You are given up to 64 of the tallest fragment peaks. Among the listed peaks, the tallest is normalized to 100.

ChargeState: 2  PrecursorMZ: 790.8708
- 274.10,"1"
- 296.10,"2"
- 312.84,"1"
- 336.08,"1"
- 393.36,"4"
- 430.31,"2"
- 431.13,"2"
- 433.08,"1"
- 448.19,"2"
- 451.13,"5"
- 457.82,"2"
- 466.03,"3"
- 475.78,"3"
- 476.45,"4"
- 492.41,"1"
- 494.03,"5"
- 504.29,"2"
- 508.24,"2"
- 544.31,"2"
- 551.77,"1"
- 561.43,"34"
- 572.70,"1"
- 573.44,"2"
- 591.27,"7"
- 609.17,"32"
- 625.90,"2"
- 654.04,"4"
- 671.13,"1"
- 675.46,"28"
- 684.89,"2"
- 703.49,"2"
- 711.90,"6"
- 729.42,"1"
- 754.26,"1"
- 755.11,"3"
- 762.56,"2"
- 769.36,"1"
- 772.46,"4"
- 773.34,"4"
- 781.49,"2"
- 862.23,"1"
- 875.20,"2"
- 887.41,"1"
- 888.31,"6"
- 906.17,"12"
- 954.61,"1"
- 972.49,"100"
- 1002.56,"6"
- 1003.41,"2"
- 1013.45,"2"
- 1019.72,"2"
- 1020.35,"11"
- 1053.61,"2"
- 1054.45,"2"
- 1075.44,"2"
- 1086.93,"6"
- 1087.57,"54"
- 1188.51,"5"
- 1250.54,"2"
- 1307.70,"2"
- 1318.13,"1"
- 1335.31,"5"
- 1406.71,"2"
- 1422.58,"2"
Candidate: SADGYDPSLNPAFAR
Estimated confidence: 99%
Next best: none
Formula: C69H101N19O24
Theoretical neutral mass: 1579.7267 Da
Error: +0.2 ppm
Matched intensity: 77%
Cleavages seen: 8 of 14
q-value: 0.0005
Stretches of unproven order: S1-A2, D3-G4, P7-L9, P11-A12, F13-A14
Peak assignments: y9+ (972.49); y10+ (1087.57); y5+ (561.43); b6+ (609.17); y6+ (675.46); b9+ (906.17); b10+ (1020.35); b6-H2O+ (591.27); y13++ (711.90); b10-H2O+ (1002.56); b9-H2O+ (888.31); b5+ (494.03); b12+ (1188.51); y3+ (393.36); a5+ (466.03); b14+ (1406.71); y11+ (1250.54)

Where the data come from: Sample origin: Oryza sativa. Experimental condition: material: undifferentiated cultured cells; extract: tryptic digest; fraction: SCX fraction 2. Proteins were digested with trypsin. Mass spectrometer: LTQ Orbitrap. Fragment masses are of low resolution, good to about 0.5 m/z.